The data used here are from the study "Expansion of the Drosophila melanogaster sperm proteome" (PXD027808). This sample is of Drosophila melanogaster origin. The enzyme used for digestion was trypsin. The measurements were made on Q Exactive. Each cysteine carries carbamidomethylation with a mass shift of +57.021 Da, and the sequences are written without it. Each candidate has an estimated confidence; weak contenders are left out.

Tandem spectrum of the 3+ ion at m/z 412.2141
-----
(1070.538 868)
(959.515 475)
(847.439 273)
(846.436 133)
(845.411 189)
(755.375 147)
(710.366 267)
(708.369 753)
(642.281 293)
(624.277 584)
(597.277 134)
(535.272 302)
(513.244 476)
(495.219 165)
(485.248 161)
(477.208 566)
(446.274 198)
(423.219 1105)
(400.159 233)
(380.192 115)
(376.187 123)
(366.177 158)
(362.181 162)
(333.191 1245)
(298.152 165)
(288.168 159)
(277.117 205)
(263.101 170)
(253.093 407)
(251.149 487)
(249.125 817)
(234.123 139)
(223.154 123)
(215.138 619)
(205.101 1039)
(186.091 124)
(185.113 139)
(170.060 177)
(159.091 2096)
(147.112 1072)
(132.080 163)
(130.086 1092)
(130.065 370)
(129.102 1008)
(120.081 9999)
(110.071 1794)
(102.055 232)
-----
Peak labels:
147.11,y1+
333.19,y2+
446.27,y3+
708.37,y5+
423.22,y6++
277.12,b2+
642.28,b5+
129.10,y1-H2O+
130.09,y1-NH3+
535.27,y8-H2O++
624.28,b5-H2O+
249.13,a2+
223.15,internal-LH-CO
251.15,internal-LH
253.09,internal-HD
263.10,internal-DF
362.18,internal-ELH-H2O
366.18,internal-LHD
376.19,internal-DFL
380.19,internal-ELH
400.16,internal-HDF
495.22,internal-ELHD
513.24,internal-LHDF
102.06,immonium E
110.07,immonium H
120.08,immonium F
159.09,immonium W
Peptide call: FELHDFLWK
Posterior probability: 99%
Elemental formula: C62H83N13O14
Intensity explained: 80%
Cleavages seen: 7 of 8
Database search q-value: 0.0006
From protein: AT14039p (Pykl4, Q9VVH0)
Location: 367-375
Stretches of unproven order: F1-E2